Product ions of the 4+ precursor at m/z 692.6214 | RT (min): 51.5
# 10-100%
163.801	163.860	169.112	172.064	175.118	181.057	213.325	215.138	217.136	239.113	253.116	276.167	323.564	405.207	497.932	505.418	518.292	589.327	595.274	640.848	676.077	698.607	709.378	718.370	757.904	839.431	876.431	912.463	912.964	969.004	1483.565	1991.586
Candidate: MIFKVGDTVVYPHHGAALIEAIETR
Assignment confidence: very strong
Mods: none
Chemical formula: C126H199N33O35S
Calculated mass: 2766.4527 Da
Matched intensity: 64%
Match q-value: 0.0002
Precursor neutral mass: 2766.456 Da
Residues the ladder does not order: M1-V10, H14-A17
Assigned peaks: 718.37 y6; 589.33 y5; 912.96 b17++ isotope; 969.00 b18++; 912.46 b17++; 276.17 y2; 518.29 y4; 709.38 y13++; 757.90 y14++; 217.14 a2; 839.43 y15++; 405.21 y3; 175.12 y1; 640.85 y12++

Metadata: The sample derives from Mycolicibacterium smegmatis. Sample details: material: cells; genotype: CarD-FLAG; treatment: anhydrotetracycline induction; dose: 1 ng/mL anhydrotetracycline; time: exponential phase (6 h); medium: Middlebrook 7H9 with 0.2% glycerol and 0.05% Tween 80; extract: anti-FLAG immunoprecipitation eluate. enzyme=trypsin. Acquisition: HCD on Orbitrap Fusion Lumos.